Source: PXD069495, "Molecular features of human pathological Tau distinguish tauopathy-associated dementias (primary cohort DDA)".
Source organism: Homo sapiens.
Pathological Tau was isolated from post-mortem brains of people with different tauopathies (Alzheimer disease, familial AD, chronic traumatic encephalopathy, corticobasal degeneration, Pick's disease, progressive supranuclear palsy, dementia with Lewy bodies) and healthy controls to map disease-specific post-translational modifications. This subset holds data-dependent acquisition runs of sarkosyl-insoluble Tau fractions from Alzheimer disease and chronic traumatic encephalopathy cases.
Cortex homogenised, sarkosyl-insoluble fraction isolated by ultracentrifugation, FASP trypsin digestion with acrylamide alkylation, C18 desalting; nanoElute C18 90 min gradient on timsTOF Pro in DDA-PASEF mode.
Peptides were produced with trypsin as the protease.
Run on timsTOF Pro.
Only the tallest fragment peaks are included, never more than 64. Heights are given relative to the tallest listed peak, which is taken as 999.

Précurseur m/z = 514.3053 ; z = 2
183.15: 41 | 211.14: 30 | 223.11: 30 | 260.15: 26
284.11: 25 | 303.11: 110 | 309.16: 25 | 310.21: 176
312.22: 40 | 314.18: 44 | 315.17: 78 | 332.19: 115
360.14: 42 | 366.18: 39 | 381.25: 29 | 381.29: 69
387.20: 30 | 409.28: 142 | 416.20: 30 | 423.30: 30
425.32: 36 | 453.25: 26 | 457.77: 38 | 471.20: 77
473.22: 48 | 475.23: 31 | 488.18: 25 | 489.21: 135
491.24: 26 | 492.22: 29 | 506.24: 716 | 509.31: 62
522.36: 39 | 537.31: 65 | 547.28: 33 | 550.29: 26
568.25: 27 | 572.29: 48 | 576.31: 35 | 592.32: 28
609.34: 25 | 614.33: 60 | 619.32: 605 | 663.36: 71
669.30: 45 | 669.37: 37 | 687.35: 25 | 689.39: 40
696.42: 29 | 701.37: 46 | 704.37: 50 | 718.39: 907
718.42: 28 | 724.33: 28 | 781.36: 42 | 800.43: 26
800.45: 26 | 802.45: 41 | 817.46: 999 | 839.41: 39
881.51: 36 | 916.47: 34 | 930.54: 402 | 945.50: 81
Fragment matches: y3 (332.19); y4 (506.24); y5 (619.32); y6 (718.39); y7 (817.46); y8 (930.54); b2 (211.14); b3 (310.21); b4 (409.28); b5 (522.36); y3-H2O (314.18); y3-NH3 (315.17); y4-NH3 (489.21); y6-NH3 (701.37); y7-NH3 (800.43); a2 (183.15); a4 (381.29); internal C(+71.04)Q (303.11); internal VIC(+71.04) (387.20); internal IC(+71.04)QG (473.22)
Best match: PLVVIC(+71.04)QGK [0.99]
Modified residues: propionamide on C6
Molecular formula: C46H82N12O12S
Explained intensity: 74%
Source protein: Dihydropyrimidinase-related protein 3 (DPYSL3, Q14195)
Taxon: Homo sapiens
Measured neutral mass: 1026.596 Da
Stretches of unproven order: Q7-K9